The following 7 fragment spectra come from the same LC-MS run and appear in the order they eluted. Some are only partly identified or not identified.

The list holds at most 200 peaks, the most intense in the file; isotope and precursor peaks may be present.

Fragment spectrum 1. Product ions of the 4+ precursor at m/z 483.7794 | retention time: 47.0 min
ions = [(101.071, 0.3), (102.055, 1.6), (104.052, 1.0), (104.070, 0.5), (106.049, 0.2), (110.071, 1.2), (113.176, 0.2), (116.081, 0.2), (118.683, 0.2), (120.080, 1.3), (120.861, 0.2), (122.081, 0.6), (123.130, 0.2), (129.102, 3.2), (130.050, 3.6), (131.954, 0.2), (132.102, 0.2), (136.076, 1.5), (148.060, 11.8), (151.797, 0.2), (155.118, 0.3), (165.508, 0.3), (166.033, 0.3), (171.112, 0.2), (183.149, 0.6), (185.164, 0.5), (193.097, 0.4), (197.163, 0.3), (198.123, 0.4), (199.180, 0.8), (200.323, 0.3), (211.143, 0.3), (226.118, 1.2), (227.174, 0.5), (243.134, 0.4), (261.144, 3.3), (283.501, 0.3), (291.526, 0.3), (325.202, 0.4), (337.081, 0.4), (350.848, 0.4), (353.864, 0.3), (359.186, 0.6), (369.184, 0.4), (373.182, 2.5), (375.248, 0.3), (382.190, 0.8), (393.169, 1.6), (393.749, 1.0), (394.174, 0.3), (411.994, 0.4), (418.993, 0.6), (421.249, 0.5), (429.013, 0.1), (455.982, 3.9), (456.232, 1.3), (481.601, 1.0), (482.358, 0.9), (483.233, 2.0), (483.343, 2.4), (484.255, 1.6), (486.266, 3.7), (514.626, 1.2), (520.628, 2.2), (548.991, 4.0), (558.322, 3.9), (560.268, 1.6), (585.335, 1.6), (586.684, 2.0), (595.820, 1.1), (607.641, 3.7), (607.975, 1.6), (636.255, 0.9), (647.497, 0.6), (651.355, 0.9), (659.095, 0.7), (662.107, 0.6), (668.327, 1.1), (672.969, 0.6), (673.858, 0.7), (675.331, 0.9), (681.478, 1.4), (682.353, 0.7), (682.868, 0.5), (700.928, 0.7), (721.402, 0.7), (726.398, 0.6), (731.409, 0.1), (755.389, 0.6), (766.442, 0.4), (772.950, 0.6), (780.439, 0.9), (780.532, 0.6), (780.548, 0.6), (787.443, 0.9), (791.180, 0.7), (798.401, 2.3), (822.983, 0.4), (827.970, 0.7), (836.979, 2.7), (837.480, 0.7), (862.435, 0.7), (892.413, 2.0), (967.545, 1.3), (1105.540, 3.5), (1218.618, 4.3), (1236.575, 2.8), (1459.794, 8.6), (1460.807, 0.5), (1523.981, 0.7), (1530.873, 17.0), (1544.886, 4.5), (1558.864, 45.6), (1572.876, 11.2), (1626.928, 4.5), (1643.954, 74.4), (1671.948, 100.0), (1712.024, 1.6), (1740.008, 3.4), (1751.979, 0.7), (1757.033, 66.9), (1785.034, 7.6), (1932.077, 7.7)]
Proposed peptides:
1) ADRKYEEVARKLVIIE	low, 60%
2) ADRKYEEVARKLVILE	very low, 30%
Mass alone cannot separate the I and L versions.
Observed mass: 1931.088 Da
What each peak is, taking the likeliest candidate: b14 at 1671.948; a14 at 1643.954; a15 at 1757.033; b13 at 1558.864; a13 at 1530.873; y1 at 148.060; b12 at 1459.794; parent at 1932.077; b15 at 1785.034; b10 at 1218.618; y1-H2O at 130.050; y2 at 261.144; b6-H2O++ at 373.182; b7 at 892.413; Imm-E at 102.055; Imm-Y at 136.076; II-CO internal at 199.180; b6++ at 382.190; b14-NH3++ at 827.970; b12-H2O++ at 721.402; b11++ at 673.858; b12 13C at 1460.807; II internal at 227.174; y2-H2O at 243.134; VA internal at 171.112

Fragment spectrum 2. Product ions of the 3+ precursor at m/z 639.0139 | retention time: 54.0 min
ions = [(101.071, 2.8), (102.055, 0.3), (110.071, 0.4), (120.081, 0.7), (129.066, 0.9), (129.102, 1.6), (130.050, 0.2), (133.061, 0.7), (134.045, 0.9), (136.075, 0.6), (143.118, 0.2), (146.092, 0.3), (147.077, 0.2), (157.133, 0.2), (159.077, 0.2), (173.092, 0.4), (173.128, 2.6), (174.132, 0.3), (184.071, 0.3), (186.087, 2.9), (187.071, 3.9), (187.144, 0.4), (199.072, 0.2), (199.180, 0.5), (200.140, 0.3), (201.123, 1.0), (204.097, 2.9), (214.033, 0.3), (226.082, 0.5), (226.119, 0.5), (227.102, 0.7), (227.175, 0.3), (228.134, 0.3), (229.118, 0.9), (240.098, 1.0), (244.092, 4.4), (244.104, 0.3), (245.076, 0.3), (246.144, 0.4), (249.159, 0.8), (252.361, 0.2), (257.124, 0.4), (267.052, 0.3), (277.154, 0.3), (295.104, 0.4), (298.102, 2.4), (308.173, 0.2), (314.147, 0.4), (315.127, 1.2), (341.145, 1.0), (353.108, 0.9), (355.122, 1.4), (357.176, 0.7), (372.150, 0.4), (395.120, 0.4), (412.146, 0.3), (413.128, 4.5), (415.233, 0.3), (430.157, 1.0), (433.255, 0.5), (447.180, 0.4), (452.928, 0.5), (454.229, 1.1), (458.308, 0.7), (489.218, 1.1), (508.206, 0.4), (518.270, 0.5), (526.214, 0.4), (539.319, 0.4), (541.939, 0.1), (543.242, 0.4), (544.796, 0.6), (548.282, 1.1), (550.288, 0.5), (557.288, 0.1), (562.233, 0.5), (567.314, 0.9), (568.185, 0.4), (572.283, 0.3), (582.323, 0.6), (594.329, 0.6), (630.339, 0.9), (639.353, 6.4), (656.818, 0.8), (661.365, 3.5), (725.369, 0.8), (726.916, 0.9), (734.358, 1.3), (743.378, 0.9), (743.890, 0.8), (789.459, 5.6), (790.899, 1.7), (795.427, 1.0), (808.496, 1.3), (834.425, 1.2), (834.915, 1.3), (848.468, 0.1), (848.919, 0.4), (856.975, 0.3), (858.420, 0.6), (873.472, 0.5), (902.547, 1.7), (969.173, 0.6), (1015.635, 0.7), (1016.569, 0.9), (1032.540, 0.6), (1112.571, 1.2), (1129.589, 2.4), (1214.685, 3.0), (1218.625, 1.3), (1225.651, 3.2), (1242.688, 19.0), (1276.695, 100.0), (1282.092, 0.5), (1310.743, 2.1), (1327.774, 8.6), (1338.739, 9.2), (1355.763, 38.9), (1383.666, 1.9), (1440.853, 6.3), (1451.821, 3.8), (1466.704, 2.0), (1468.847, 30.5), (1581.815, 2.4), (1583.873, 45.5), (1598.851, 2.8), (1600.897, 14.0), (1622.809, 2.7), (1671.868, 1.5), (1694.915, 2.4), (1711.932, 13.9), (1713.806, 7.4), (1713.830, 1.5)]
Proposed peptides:
1) IYRDLKPENLLIDQQG	very high, 99%
Molecular formula: C85H139N23O27
Observed mass: 1914.020 Da
Stretches of unproven order: I1-Y2, P7-N9, Q15-G16
What each peak is: b13 at 1583.873; b11 at 1355.763; b12 at 1468.847; b10 at 1242.688; b14 at 1711.932; b11-NH3 at 1338.739; a11 at 1327.774; a12 at 1440.853; b6 at 789.459; EN internal at 244.092; y2-NH3 at 187.071; b12-NH3 at 1451.821; b5 at 661.365; b10-NH3 at 1225.651; a10 at 1214.685; y2-H2O at 186.087; y2 at 204.097; Imm-Q at 101.071; b9 at 1129.589; b14-NH3 at 1694.915; y3-NH3 at 315.127; b9-NH3 at 1112.571; b4 at 548.282; PENL internal at 454.229; y4-NH3 at 430.157; PEN internal at 341.145; DL-CO internal at 201.123; DL internal at 229.118; PENLL internal at 567.314; a2 at 249.159; ENL internal at 357.176; PE internal at 227.102; Imm-Y at 136.075; EN-H2O internal at 226.082; b3 at 433.255; LL-CO internal at 199.180; y3-H2O at 314.147; DQQ internal at 372.150; y5-NH3 at 543.242; QQ internal at 257.124; y4 at 447.180; Imm-E at 102.055; NL-CO internal at 200.140; b2 at 277.154; LL internal at 227.175; NL internal at 228.134

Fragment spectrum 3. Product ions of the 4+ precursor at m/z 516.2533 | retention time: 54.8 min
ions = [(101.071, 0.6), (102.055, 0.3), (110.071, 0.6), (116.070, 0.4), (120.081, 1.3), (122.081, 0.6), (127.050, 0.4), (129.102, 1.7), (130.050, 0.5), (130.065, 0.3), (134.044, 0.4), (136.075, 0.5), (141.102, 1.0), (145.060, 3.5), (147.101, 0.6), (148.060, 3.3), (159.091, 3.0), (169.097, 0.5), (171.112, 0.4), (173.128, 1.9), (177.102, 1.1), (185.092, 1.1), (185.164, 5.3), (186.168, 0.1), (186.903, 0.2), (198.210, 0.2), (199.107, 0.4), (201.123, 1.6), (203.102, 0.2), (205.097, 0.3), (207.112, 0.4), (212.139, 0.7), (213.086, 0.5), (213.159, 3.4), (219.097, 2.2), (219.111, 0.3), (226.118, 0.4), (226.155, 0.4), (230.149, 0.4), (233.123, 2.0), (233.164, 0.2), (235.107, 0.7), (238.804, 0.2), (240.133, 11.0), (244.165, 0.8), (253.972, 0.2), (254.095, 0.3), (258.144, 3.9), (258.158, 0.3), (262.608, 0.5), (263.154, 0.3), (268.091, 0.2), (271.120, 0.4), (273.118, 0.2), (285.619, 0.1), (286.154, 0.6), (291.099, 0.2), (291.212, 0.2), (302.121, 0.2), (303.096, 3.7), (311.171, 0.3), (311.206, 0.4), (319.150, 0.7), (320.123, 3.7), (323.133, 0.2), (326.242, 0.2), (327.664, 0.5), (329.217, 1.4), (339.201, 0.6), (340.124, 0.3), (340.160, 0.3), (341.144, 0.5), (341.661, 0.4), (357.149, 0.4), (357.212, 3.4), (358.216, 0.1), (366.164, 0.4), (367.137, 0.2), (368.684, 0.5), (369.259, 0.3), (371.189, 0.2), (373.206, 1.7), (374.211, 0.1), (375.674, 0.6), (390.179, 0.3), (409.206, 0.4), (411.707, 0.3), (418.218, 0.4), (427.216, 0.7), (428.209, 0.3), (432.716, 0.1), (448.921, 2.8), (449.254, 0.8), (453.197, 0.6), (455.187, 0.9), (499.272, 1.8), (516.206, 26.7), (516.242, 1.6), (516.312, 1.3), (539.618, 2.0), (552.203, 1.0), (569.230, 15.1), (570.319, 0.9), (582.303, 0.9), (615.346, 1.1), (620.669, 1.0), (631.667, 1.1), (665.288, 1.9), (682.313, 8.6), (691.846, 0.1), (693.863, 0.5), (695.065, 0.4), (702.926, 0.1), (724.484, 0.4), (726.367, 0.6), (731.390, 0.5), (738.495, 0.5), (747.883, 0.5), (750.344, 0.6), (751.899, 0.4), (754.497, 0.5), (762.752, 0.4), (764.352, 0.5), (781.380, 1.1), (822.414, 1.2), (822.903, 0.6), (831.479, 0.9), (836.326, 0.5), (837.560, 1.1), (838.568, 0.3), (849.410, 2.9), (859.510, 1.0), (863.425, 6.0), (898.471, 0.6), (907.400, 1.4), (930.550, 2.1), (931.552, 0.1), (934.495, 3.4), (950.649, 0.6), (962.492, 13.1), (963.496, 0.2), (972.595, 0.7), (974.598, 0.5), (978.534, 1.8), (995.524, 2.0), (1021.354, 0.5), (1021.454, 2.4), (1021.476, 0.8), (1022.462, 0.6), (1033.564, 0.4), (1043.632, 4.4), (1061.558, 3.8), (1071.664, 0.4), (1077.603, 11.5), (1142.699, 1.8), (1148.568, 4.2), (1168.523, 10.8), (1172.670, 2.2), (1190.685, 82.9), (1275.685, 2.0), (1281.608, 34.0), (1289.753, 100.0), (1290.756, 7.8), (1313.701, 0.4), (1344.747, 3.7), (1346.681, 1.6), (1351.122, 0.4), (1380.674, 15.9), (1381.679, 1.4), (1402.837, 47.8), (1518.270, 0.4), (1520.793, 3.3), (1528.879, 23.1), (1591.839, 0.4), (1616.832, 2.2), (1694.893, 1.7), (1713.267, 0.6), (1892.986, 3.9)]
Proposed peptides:
1) DPQNNLVIFHRGDHVWD	high, 90%
Molecular formula: C92H132N28O27
Observed mass: 2060.984 Da
Stretches of unproven order: D1-P2, H10-V15
What each peak is: y10 at 1281.608; y11 at 1380.674; b5 at 569.230; y9 at 1168.523; b6 at 682.313; b15-NH3++ at 863.425; y2 at 320.123; Imm-W at 159.091; y8 at 1021.454; b6-NH3 at 665.288; y11 13C at 1381.679; Imm-F at 120.081; a2 at 185.092; b7 at 781.380; b5-NH3 at 552.203; b4 at 455.187; y8 13C at 1022.462; Imm-Q at 101.071; Imm-H at 110.071; b3 at 341.144; b2 at 213.086; b7-NH3 at 764.352; y1 at 134.044; QNN internal at 357.149; PQN internal at 340.160; y9+++ at 390.179; b3-H2O at 323.133; LVI internal at 326.242
Apparently also in the isolation window: GSLVIVRAGKISFAE, 3+, precursor 516.30. Ions: b2 at 145.060; y1 at 148.060; y2 at 219.097; b3 at 258.144; b4 at 357.212; y3 at 366.164; y4 at 453.197; y9 at 978.534; y10 at 1077.603; y11 at 1190.685; y12 at 1289.753; y13 at 1402.837

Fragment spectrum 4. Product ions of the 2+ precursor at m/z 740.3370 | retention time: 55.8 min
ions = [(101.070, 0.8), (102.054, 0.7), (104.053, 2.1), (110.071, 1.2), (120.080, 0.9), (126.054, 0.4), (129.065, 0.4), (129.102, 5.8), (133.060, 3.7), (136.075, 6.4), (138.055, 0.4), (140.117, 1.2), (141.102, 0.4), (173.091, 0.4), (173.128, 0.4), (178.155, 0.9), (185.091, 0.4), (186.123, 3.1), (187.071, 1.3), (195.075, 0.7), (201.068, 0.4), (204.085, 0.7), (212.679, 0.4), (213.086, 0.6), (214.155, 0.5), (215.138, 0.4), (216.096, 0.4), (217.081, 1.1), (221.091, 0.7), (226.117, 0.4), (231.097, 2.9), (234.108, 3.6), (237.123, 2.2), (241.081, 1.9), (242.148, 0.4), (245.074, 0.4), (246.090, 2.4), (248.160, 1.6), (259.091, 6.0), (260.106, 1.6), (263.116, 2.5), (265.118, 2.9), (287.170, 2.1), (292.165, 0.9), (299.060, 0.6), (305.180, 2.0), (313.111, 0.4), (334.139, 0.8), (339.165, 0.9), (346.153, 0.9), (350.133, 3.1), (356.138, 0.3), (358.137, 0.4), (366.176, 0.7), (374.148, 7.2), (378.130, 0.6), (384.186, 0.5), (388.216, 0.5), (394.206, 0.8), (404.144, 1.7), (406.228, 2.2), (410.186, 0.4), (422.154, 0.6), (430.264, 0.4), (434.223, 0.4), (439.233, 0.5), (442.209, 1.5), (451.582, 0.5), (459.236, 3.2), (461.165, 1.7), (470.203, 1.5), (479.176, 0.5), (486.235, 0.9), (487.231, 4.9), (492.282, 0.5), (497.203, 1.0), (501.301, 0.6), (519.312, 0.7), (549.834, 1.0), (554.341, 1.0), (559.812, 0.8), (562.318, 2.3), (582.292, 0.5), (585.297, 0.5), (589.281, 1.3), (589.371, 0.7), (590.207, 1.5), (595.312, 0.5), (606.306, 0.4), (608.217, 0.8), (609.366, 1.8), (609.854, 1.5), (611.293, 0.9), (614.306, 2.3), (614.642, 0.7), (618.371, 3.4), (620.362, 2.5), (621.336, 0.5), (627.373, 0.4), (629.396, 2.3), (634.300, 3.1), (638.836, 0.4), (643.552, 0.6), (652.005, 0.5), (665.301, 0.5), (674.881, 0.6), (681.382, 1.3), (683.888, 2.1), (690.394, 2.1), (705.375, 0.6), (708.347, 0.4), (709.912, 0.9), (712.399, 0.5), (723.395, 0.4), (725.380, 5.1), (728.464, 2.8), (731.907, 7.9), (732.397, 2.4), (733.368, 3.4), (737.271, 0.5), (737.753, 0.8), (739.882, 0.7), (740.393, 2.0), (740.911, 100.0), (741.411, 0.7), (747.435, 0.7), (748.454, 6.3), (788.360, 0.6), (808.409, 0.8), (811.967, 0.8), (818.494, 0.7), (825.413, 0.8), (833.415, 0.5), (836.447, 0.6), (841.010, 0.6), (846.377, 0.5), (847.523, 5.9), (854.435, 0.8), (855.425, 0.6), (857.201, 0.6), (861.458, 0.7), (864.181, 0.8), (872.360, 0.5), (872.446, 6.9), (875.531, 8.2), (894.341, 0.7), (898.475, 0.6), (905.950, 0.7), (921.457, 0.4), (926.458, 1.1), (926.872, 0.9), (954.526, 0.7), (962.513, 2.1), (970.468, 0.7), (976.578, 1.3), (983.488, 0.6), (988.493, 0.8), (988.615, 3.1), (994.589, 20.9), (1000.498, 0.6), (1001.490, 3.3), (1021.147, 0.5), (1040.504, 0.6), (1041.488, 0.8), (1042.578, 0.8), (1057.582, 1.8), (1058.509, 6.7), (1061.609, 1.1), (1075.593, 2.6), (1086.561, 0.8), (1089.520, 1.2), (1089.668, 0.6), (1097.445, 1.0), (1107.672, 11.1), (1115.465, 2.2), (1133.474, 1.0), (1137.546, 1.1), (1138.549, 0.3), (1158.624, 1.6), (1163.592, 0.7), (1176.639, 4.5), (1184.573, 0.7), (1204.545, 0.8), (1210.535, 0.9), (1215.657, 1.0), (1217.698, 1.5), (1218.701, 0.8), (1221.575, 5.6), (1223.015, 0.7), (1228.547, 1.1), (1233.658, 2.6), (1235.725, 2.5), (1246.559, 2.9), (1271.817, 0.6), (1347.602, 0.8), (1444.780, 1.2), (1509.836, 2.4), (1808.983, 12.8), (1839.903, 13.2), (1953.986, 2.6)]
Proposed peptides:
1) EEYGEFYKSLTN	very high, 99%
Molecular formula: C67H94N14O24
Observed mass: 1478.659 Da
Stretches of unproven order: none
What each peak is: y7 at 872.446; y9 at 1058.509; Imm-Y at 136.075; b2 at 259.091; y10 at 1221.575; y6 at 725.380; y1 at 133.060; y2 at 234.108; y8 at 1001.490; EYG internal at 350.133; b10 at 1246.559; a2 at 231.097; y5 at 562.318; b9-H2O at 1115.465; b2-H2O at 241.081; b4-H2O at 461.165; b3-H2O at 404.144; b5-H2O at 590.207; y2-NH3 at 217.081; b10-H2O at 1228.547; YGEF internal at 497.203; b9 at 1133.474; Imm-F at 120.080; y10++ at 611.293; GEF internal at 334.139; b5 at 608.217; y10-NH3 at 1204.545; b11 at 1347.602; y7-H2O at 854.435; y9-NH3 at 1041.488; a1 at 102.054; y8-H2O at 983.488; b3 at 422.154; y7-NH3 at 855.425; y9-H2O at 1040.504; b11-H2O++ at 665.301; b6-H2O at 737.271; b4 at 479.176; FYK internal at 439.233; YKSL internal at 492.282; y6-NH3 at 708.347; y2-H2O at 216.096; y4 at 434.223; KSLT internal at 430.264
Apparently also in the isolation window: GGMQIFVKTLTGKT, 2+, precursor 740.91. Ions: b3 at 246.090; y2 at 248.160; y3 at 305.180; b4 at 374.148; y4 at 406.228; b5 at 487.231; y5 at 519.312; y6 at 620.362; b6 at 634.300; b7 at 733.368; y7 at 748.454; y8 at 847.523; b8 at 861.458; b9 at 962.513; y9 at 994.589; b10 at 1075.593; y10 at 1107.672; b11 at 1176.639; b12 at 1233.658; y11 at 1235.725

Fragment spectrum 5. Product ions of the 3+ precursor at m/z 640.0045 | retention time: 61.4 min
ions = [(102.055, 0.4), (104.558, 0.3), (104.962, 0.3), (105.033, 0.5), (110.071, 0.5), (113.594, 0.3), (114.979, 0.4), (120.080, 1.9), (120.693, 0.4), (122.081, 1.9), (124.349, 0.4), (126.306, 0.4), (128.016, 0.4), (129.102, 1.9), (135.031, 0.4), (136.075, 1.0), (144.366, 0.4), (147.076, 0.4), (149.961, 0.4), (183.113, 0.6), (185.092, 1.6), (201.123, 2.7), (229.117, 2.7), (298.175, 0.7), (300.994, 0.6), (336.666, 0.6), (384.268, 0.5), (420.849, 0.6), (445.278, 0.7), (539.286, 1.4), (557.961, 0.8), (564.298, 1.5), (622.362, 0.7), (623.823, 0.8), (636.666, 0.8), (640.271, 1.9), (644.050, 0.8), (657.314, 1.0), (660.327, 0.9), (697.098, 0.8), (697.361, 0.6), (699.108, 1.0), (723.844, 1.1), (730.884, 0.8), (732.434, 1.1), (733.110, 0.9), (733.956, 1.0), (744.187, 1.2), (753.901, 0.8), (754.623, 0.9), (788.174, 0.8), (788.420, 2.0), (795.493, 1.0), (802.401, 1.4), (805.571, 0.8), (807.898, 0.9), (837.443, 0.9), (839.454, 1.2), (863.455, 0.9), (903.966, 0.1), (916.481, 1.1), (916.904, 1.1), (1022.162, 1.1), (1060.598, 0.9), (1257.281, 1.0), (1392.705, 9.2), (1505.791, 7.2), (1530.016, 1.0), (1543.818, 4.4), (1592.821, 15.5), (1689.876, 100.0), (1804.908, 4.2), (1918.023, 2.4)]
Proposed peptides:
1) LDPSIFESLQKERVEAG	very high, 99%
Molecular formula: C84H136N22O29
Observed mass: 1916.992 Da
Stretches of unproven order: F6-E7, S8-L9, E12-R13, V14-E15, A16-G17
What each peak is: y15 at 1689.876; y14 at 1592.821; y12 at 1392.705; y13 at 1505.791; b13 at 1543.818; y16 at 1804.908; b2 at 229.117; a2 at 201.123; y7 at 788.420; Imm-F at 120.080; PS internal at 185.092; b7 at 802.401; y8 at 916.481; y6 at 660.327; a3 at 298.175; y2 at 147.076; Imm-E at 102.055

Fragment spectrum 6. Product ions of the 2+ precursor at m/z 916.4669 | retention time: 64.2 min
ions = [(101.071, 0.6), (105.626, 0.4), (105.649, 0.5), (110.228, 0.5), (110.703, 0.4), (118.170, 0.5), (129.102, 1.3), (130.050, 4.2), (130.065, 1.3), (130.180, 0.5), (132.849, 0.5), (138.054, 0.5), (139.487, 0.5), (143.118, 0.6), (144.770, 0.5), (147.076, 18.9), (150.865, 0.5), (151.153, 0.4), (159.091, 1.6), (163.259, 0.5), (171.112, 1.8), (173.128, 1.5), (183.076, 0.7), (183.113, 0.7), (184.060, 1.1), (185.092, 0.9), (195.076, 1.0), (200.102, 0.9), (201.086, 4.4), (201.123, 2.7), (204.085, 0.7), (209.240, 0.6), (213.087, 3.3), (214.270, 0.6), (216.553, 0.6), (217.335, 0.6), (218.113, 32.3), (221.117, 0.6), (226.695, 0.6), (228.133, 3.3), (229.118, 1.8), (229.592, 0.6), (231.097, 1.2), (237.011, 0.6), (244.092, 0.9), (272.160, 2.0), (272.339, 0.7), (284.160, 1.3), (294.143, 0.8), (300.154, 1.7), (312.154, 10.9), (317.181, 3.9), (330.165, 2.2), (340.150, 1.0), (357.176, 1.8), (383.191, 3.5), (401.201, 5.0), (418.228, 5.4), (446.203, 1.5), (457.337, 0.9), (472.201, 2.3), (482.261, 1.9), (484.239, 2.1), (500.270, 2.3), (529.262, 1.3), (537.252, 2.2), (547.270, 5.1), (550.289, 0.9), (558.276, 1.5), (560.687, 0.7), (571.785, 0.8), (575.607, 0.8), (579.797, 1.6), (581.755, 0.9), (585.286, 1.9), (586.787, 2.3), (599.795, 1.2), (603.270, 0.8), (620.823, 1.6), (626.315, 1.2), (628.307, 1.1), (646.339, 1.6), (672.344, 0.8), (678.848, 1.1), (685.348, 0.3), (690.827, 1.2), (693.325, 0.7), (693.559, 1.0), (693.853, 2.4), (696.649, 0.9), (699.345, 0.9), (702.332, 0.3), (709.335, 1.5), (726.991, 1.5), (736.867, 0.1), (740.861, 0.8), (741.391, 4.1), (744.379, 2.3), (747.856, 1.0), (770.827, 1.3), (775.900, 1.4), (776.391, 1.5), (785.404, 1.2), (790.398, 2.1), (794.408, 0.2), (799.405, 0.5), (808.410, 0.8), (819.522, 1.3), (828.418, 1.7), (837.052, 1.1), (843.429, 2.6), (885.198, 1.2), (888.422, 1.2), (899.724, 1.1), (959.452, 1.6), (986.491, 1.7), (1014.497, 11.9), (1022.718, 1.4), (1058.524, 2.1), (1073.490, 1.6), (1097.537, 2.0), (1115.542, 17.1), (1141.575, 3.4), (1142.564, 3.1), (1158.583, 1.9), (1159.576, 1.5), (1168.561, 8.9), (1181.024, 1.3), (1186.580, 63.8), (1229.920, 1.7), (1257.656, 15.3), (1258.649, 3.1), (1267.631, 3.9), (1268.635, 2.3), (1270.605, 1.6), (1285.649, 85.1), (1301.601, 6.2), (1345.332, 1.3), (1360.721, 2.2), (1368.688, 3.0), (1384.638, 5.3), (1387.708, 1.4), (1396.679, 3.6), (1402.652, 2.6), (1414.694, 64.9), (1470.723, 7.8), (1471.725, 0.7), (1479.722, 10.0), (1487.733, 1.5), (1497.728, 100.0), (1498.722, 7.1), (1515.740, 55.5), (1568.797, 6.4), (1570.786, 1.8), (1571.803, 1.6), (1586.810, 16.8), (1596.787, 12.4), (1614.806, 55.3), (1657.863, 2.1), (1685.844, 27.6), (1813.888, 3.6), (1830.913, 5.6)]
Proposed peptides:
1) LNEDLRSWTAVETVAQ	very high, 99%
Molecular formula: C79H126N22O28
Observed mass: 1830.919 Da
Stretches of unproven order: L1-N2
What each peak is: b13-H2O at 1497.728; b11 at 1285.649; b12 at 1414.694; b10 at 1186.580; b13 at 1515.740; b14 at 1614.806; y2 at 218.113; b15 at 1685.844; y1 at 147.076; b9 at 1115.542; a14 at 1586.810; a11 at 1257.656; b14-H2O at 1596.787; b8 at 1014.497; VET-H2O internal at 312.154; b10-H2O at 1168.561; b13-H2O 13C at 1498.722; y4 at 418.228; y5 at 547.270; y4-NH3 at 401.201; y2-NH3 at 201.086; y1-NH3 at 130.050; b6 at 741.391; b11-H2O at 1267.631; y3 at 317.181; b12-H2O at 1396.679; b2 at 228.133; ET-H2O internal at 213.087; a11 13C at 1258.649; TV internal at 201.123; b15++ at 843.429; b4 at 472.201; b11-H2O 13C at 1268.635; y12 at 1360.721; VET internal at 330.165; TAV internal at 272.160; b9-H2O at 1097.537; b5 at 585.286; a10 at 1158.583; AV internal at 171.112; DL internal at 229.118; b3 at 357.176; b7 at 828.418; y9-H2O at 986.491; y3-NH3 at 300.154; Imm-W at 159.091; y6 at 646.339; TV-CO internal at 173.128; b9++ at 558.276; SWTA internal at 446.203; y5-H2O at 529.262; ET internal at 231.097; b3-NH3 at 340.150; y2-H2O at 200.102; NE internal at 244.092; y12-NH3++ at 672.344; TV-H2O internal at 183.113; Imm-Q at 101.071; AV-CO internal at 143.118

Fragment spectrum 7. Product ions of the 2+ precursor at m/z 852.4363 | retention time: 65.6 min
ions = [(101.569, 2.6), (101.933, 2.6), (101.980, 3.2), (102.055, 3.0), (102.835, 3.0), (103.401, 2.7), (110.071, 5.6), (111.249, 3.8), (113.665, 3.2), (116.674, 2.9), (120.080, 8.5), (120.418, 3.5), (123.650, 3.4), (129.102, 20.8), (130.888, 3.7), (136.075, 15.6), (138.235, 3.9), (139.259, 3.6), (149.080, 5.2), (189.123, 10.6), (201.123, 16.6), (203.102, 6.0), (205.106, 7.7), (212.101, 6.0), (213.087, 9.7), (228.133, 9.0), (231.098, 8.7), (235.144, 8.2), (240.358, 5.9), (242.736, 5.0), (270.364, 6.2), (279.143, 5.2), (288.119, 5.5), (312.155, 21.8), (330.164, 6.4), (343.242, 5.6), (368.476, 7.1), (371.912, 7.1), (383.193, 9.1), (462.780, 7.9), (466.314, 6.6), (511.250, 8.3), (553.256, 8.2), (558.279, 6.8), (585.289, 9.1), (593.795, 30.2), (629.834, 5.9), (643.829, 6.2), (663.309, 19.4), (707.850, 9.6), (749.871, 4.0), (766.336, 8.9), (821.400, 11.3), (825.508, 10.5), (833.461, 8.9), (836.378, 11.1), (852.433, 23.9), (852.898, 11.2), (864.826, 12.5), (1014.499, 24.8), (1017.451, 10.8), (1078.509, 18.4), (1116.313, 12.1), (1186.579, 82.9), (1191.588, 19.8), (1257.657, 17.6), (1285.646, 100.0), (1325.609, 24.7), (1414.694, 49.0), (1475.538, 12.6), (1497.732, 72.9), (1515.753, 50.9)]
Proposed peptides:
1) LNEDLRSWTAVETVA	very high, 99%
Molecular formula: C74H118N20O26
Observed mass: 1702.858 Da
Stretches of unproven order: L1-N2, E3-L5, R6-W8, V14-A15
What each peak is: b11 at 1285.646; b10 at 1186.579; b13-H2O at 1497.732; b13 at 1515.753; b12 at 1414.694; b10++ at 593.795; b8 at 1014.499; parent++ at 852.433; VET-H2O internal at 312.155; a11 at 1257.657; TV internal at 201.123; y2 at 189.123; ET-H2O internal at 213.087; b12++ at 707.850; b5 at 585.289; b2 at 228.133; ET internal at 231.098; b9++ at 558.279; VET internal at 330.164; ET-CO internal at 203.102; Imm-E at 102.055

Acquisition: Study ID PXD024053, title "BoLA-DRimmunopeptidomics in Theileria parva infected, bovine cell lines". Sample source (organism): Bos taurus. The samples were not digested with a protease.